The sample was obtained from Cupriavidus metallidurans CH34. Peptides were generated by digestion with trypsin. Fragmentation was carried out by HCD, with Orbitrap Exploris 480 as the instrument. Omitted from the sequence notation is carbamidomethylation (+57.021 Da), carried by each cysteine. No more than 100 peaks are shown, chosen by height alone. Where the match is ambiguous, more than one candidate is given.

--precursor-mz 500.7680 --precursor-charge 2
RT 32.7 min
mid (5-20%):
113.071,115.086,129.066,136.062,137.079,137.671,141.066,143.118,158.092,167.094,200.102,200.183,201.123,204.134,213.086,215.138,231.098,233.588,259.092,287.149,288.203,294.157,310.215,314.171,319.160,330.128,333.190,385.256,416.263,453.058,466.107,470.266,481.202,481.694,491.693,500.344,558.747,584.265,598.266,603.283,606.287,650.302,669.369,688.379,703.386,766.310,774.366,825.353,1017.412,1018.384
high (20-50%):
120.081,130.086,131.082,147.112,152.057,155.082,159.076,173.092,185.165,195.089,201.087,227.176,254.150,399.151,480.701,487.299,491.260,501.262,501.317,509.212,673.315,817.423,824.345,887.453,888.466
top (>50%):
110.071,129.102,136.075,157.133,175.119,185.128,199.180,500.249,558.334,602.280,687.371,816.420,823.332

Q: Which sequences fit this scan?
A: LLTAPGEN(deam)GK, 98%

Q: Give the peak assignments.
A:
129.102,y1-H2O
130.086,y1-NH3
147.112,y1
199.180,a2
200.183,a2+i
204.134,y2
227.176,b2
310.215,b3-H2O
319.160,y3
584.265,y6-H2O
602.280,y6
603.283,y6+i
673.315,y7
774.366,y8
887.453,y9

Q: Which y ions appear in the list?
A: y1, y2, y3, y6, y7, y8 and y9.

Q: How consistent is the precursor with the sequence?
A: The error is -2.2 ppm relative to the theoretical m/z of 500.7691.

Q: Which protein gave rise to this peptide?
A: L-threonine aldolase (ltaA, Q1LQ81), residues 111 to 120.